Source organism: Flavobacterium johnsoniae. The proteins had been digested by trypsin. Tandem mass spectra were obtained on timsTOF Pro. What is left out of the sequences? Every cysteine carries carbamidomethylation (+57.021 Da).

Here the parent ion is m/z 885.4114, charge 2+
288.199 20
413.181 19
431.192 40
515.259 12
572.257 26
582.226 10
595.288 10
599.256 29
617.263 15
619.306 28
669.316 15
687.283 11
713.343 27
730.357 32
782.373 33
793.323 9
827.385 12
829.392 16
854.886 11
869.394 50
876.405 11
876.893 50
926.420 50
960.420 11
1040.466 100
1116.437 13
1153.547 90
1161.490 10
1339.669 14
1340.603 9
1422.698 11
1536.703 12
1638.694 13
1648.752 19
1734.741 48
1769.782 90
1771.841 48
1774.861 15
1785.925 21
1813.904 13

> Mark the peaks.
y2	288.199
y5	619.306
y6	782.373
y7	869.394
y8	926.420
y9	1040.466
y10	1153.547
b4	431.192
b5	617.263
b6	730.357
y13-H2O	1536.703
b4-H2O	413.181
b5-H2O	599.256
parent-H2O++	876.405
parent-NH3++	876.893
internal-NTWL	515.259

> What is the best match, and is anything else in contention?
1. NTNTWLNGSYTDDIR (99%)